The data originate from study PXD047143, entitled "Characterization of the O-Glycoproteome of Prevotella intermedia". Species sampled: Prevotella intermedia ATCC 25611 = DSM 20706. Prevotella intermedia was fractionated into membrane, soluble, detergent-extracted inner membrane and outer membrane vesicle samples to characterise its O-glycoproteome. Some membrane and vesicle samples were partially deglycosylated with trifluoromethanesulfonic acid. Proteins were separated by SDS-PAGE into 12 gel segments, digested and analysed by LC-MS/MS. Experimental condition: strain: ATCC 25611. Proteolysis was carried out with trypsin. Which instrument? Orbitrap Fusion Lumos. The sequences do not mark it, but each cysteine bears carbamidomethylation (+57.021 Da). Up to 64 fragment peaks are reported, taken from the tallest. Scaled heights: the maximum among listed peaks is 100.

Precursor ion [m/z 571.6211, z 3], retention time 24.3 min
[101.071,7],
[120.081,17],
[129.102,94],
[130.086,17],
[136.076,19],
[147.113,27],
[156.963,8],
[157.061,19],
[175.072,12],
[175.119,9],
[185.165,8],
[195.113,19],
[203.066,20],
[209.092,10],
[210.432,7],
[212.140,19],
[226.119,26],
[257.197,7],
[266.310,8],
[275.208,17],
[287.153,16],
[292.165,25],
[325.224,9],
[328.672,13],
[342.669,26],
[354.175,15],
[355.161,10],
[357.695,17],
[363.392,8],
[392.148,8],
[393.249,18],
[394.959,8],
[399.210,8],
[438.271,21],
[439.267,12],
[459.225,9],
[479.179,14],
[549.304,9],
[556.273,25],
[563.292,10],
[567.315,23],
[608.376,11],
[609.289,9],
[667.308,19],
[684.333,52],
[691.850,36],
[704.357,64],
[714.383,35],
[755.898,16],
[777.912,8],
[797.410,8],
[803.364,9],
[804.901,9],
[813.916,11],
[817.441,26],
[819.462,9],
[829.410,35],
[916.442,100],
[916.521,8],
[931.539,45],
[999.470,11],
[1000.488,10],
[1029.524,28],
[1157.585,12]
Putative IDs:
#1 SDKPQQLSDFEYKK, probability 99%
PTMs: none | Monoisotopic mass: 1711.8417 Da | Precursor error: -0.1 ppm | Matched intensity: 66% | Bond coverage: 11 of 13 | Precursor neutral mass: 1711.841 Da | Residues whose order the peaks leave open: S1-D2, P4-Q5
Matched peaks:
* 147.113 = y1
* 275.208 = y2
* 438.271 = y3
* 567.315 = y4
* 714.383 = y5
* 357.695 = y5(2+)
* 829.410 = y6
* 916.442 = y7
* 1029.524 = y8
* 1157.585 = y9
* 691.850 = y11(2+)
* 755.898 = y12(2+)
* 203.066 = b2
* 556.273 = b5
* 684.333 = b6
* 342.669 = b6(2+)
* 797.410 = b7
* 399.210 = b7(2+)
* 999.470 = b9
* 129.102 = y1-H2O
* 130.086 = y1-NH3
* 257.197 = y2-H2O
* 549.304 = y4-H2O
* 804.901 = y13-NH3(2+)
* 667.308 = b6-NH3
* 175.072 = a2
* 226.119 = int(PQ)
* 292.165 = int(YK)
* 354.175 = int(PQQ)
* 392.148 = int(DFE)
* 479.179 = int(SDFE)
* 101.071 = imm Q
* 120.081 = imm F
* 136.076 = imm Y